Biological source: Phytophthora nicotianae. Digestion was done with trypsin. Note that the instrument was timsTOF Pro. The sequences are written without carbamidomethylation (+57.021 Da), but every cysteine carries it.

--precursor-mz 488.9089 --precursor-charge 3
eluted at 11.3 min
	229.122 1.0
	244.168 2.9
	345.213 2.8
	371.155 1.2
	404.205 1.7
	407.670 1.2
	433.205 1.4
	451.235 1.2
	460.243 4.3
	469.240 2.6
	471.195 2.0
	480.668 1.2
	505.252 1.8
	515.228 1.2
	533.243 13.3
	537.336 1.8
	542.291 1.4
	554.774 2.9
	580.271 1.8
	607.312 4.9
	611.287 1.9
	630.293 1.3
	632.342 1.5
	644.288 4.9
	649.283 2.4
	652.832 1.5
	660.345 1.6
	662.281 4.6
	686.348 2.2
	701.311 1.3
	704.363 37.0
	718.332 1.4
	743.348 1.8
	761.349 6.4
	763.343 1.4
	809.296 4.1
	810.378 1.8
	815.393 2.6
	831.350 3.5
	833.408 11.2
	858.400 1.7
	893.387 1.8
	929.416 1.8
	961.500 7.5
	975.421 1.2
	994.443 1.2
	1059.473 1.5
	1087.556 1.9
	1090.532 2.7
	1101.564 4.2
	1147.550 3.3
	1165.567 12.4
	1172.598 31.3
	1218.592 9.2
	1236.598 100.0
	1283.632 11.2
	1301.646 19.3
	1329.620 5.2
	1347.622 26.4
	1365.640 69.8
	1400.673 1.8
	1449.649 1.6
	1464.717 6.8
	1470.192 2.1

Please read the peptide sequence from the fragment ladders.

The uncharged mass of the precursor at m/z 488.9089 (3+) is 1463.705 Da.

We read the y series from the C-terminus, starting from water plus a proton (19.018):
y2 244.168: +225.150 = a gap, perhaps K + P
y3 345.213: +101.045 = T
y4 460.243: +115.030 = D
y5 607.312: +147.069 = F
y6 704.363: +97.051 = P
y7 833.408: +129.045 = E
y8 961.500: +128.092 = K
y10 1165.567: +204.067 = a gap, perhaps G + M(+15.99)
y11 1236.598: +71.031 = A
y12 1365.640: +129.042 = E
The whole peptide (MH+) lies 99.07 above the last y ion, matching V

The b ions, taken from the N-terminus, build up from a proton (1.007):
b2 229.122: +228.115 = a gap, perhaps D + L/I, or E + V
b(n) 761.349: +532.227 = a gap that this step does not resolve
b(n) 858.400: +97.051 = P

Putting the steps together: VEA(204.067 Da)KEPFDT(225.150 Da). This is not a full sequence.

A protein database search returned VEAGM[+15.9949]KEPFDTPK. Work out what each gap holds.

Gap 204.067 -> GM[+15.9949] (204.057)
Gap 225.150 -> PK (225.148)
The whole peptide comes to 1463.697 Da, against 1463.705 measured.

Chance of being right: 99%
Identified fragments: b2 at 229.122; y2 at 244.168; y3 at 345.213; y4 at 460.243; y9++ at 554.774; y5 at 607.312; b11++ at 611.287; y6-H2O at 686.348; y6 at 704.363; b7-H2O at 743.348; b7 at 761.349; y7-H2O at 815.393; y7 at 833.408; b8 at 858.400; y8 at 961.500; y9-H2O at 1090.532; y10-CH4SO at 1101.564; y10-H2O at 1147.550; y10 at 1165.567; y11-CH4SO at 1172.598; y11-H2O at 1218.592; y11 at 1236.598; y12-CH4SO at 1301.646; y12-H2O at 1347.622; y12 at 1365.640; parent at 1464.717